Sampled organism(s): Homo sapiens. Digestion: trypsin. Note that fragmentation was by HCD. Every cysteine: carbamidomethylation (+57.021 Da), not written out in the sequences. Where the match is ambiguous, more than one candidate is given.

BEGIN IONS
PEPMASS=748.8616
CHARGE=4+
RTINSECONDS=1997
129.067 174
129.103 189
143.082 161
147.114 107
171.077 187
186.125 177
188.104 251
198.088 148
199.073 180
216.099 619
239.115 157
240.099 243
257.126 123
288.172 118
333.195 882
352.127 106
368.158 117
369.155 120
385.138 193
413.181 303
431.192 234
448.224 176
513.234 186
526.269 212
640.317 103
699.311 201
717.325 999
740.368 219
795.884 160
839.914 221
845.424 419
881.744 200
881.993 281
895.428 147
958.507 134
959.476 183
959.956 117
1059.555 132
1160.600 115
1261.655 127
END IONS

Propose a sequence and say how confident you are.
NTNTINNGTQQQAQSMTTTIKPGDDWK (0.99)

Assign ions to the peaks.
y1-H2O	129.10
y1	147.11
a2	188.10
b2-H2O	198.09
b2-NH3	199.07
b2	216.10
internal-QQ	257.13
y2	333.20
internal-PGDD	385.14
b4-H2O	413.18
b4	431.19
y3	448.22
b5-H2O	526.27
y6-H2O	699.31
y6	717.33
y13++	740.37
y14-NH3++	795.88
y15++	839.91
y7	845.42
y16-NH3++	895.43
y8	958.51
y9	1059.56
y10	1160.60
y11	1261.66

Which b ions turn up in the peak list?
b2 and b4.